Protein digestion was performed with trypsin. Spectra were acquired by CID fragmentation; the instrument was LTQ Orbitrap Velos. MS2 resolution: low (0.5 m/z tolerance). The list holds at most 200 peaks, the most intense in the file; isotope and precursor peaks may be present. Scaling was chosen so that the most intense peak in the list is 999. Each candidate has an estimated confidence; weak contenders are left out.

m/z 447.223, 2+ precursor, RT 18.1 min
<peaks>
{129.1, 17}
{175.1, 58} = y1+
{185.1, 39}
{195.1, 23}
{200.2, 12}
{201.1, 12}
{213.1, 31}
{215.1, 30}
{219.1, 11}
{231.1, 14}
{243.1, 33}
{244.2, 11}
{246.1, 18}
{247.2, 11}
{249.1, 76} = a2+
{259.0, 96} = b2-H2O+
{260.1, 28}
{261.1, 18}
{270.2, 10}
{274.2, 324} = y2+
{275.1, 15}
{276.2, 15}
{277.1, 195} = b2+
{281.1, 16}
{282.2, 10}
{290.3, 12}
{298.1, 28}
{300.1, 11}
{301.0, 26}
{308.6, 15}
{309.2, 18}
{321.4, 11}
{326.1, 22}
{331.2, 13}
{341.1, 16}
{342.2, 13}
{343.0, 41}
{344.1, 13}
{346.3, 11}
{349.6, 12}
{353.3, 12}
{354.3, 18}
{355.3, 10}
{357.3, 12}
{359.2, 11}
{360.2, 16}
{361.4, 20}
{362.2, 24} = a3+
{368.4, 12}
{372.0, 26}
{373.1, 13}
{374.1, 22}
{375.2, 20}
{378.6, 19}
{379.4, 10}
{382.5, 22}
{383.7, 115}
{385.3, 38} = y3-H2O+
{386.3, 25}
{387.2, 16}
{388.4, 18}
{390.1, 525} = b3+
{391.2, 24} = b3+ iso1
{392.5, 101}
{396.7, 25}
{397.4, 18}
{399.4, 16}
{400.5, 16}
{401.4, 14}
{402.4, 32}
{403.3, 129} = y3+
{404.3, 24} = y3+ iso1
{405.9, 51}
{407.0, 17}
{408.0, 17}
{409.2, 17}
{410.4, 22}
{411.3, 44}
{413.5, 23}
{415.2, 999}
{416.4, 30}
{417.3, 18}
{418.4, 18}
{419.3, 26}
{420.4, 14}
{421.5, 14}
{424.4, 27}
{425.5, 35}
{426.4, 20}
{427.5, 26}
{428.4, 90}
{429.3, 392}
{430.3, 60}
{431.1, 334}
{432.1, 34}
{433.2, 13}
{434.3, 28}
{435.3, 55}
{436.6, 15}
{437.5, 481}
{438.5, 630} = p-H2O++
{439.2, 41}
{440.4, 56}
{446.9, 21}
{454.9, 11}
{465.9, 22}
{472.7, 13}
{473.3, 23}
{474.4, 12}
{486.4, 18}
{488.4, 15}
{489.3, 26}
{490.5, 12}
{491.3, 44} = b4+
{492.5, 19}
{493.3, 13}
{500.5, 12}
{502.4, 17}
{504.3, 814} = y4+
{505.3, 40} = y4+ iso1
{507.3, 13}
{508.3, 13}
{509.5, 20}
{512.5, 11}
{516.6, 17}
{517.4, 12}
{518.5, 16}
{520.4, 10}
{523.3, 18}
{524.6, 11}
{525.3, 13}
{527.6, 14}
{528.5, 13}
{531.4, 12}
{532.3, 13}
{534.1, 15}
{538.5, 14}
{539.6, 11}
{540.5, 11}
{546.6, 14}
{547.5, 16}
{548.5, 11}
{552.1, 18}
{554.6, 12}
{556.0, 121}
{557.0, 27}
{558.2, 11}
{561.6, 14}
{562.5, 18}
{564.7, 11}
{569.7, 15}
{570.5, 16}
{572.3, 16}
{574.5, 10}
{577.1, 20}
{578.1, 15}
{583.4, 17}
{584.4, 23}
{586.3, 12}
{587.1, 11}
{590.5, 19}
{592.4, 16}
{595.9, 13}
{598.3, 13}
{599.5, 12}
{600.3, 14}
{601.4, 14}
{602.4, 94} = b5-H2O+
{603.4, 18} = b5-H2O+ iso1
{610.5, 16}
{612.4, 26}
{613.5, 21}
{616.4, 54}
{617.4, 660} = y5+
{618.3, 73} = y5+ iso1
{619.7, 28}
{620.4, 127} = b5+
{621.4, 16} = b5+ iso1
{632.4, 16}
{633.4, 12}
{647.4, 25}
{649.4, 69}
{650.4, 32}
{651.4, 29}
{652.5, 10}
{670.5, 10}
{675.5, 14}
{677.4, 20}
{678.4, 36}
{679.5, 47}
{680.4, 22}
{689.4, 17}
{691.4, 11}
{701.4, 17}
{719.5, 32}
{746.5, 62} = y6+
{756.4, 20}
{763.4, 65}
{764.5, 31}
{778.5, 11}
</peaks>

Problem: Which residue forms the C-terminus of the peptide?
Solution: Arginine [R].

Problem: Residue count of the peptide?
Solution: The peptide is 7 residues long.

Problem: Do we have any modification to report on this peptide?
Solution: Yes, it bears oxidation on M1.

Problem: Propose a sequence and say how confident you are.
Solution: M(+15.99)EITEVR
Match confidence: 0.99
Other possibilities: none

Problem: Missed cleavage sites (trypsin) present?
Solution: None present.